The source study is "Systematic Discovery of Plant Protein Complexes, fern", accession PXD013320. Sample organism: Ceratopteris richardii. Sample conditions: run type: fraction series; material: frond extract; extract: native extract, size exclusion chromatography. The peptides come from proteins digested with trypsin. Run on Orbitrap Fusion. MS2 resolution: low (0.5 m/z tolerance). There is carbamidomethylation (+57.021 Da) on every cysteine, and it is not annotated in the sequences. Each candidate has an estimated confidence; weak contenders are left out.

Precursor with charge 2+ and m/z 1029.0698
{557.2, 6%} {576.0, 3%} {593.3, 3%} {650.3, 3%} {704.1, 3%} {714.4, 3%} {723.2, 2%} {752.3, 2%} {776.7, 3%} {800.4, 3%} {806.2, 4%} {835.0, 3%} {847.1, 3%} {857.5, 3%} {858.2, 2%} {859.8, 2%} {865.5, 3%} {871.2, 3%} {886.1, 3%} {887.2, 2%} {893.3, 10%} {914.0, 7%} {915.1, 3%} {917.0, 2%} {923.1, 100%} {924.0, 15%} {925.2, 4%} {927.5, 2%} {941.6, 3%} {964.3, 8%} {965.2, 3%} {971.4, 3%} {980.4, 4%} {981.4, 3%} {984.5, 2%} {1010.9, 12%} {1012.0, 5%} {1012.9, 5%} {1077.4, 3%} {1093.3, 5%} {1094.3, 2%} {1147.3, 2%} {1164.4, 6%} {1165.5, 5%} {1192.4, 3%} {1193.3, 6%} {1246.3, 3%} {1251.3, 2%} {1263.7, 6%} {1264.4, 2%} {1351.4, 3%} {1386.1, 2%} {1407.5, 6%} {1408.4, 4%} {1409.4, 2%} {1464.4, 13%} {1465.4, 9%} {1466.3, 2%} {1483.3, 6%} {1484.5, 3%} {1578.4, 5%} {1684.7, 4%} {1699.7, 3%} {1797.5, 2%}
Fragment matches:
593.3 → b_6+
650.3 → b_7+
806.2 → y_7+
893.3 → y_8+
923.1 → y_19++
964.3 → y_9+
965.2 → y_9+ 13C
980.4 → b_11+
981.4 → b_11+ 13C
1077.4 → y_10+
1164.4 → b_13+
1192.4 → y_11+
1263.7 → y_12+
1407.5 → y_14+
1408.4 → y_14+ 13C
1464.4 → y_15+
1465.4 → y_15+ 13C
1684.7 → b_18+
ID: VLPGILGGSADLASSNMTLLK (uncertain, 50%); else VLPGLLGGSADLASSNMTLLK (uncertain, 50%)
Observed mass: 2056.125 Da